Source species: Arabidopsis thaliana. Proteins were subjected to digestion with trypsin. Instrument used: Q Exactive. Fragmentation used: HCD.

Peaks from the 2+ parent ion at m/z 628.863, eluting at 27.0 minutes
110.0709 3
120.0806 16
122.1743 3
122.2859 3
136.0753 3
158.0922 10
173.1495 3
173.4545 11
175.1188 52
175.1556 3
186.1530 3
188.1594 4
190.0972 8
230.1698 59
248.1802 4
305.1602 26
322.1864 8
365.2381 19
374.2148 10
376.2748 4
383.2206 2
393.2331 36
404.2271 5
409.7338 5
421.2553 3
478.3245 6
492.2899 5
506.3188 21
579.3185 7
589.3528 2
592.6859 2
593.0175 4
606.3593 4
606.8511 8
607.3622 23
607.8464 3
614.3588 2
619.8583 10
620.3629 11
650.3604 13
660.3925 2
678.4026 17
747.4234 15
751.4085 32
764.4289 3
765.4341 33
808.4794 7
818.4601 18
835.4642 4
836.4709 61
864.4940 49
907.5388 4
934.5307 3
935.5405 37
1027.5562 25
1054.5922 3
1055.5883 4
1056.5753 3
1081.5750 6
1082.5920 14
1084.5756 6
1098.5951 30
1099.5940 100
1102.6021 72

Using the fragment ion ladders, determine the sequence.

The precursor sits at m/z 628.863 with charge 2+, so the neutral mass is 1255.711 Da.

y series | from C-terminus | start H2O + H+ (19.018):
y1 175.1188: +156.1010 = R
y2 322.1864: +147.0676 = F
y3 421.2553: +99.0689 = V
y4 492.2899: +71.0346 = A
y5 579.3185: +87.0286 = S
y6 650.3604: +71.0419 = A
y7 751.4085: +101.0481 = T
y8 864.4940: +113.0855 = L/I
Last y ion to whole peptide (MH+): 392.22 = Y with the terminal +229.16

Start at 1.007 (a proton) and follow the b series from the N-terminus:
b1 393.2331: +392.2258 = Y with the terminal +229.16
b2 506.3188: +113.0857 = L/I
b3 607.3622: +101.0434 = T
b4 678.4026: +71.0404 = A
b5 765.4341: +87.0315 = S
b6 836.4709: +71.0368 = A
b7 935.5405: +99.0696 = V
How far from the last b ion to MH+ minus water? 303.17 = a gap that could be F + R

Sequence matched: (+229.16)-YLTASAVFR (theoretical mass 1255.713 Da). The ladders do not distinguish L from I.

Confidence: secure, 99%
Peak identities:
mz,ion
120.0806,F immonium
136.0753,Y immonium
158.0922,y1-NH3
175.1188,y1
230.1698,intact tag
305.1602,y2-NH3
322.1864,y2
365.2381,a1
393.2331,b1
404.2271,y3-NH3
421.2553,y3
478.3245,a2
492.2899,y4
506.3188,b2
579.3185,y5
589.3528,b3-H2O
607.3622,b3
619.8583,prec-H2O 2+
620.3629,prec-H2O 2+ 13C
650.3604,y6
660.3925,b4-H2O
678.4026,b4
747.4234,b5-H2O
751.4085,y7
765.4341,b5
808.4794,a6
818.4601,b6-H2O
836.4709,b6
864.4940,y8
907.5388,a7
935.5405,b7